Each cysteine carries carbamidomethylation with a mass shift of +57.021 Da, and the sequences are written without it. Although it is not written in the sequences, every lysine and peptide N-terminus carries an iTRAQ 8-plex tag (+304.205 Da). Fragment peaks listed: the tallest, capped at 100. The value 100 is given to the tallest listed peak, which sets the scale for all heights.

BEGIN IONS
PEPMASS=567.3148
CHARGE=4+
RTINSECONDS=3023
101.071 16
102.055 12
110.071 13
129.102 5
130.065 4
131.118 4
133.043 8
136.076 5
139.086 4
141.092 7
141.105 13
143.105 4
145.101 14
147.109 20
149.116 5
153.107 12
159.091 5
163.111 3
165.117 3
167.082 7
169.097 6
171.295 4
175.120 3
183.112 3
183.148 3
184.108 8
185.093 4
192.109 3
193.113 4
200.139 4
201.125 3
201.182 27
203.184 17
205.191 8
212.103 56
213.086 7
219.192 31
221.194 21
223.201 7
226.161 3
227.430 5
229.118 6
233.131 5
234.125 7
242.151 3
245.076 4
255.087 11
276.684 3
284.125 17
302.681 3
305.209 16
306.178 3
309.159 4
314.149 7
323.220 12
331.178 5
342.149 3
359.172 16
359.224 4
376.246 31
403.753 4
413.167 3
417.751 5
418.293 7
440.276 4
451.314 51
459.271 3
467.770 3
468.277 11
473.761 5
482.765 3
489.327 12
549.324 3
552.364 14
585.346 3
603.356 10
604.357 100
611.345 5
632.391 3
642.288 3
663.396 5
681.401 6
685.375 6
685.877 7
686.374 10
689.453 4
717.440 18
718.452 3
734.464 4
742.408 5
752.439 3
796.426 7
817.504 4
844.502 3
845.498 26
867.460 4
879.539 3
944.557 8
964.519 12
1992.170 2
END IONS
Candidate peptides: {"ALDIQVPNFPADETK": "very strong"}
Modifications: only the fixed ones
Molecular formula: C88[13C]14H164N24[15N]2O31
Calculated mass: 2265.2466 Da
Error: -7.3 ppm
Intensity explained: 38%
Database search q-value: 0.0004
Precursor neutral mass: 2265.230 Da
Peak annotations:
604.357	b(3)
451.314	y(1)
376.246	b(1)
845.498	b(5)
717.440	b(4)
305.209	whole tag
101.071	immonium Q
552.364	y(2)
964.519	y(6)
102.055	immonium E
489.327	b(2)
944.557	b(6)
796.426	y(4)
681.401	y(3)
663.396	y(3)-H2O
473.761	y(6)-H2O 2+
867.460	y(5)
817.504	a(5)
482.765	y(6) 2+
413.167	int(PADE)
276.684	y(2) 2+
226.161	y(1) 2+

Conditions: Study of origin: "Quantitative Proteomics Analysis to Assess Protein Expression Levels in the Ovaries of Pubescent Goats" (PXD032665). Origin (species): Capra hircus. Recorded for this sample: strain: Anhui white goat; material: ovary; itraq mix: prepubertal and pubertal ovaries. The protease used was trypsin. These spectra were measured on Q Exactive HF.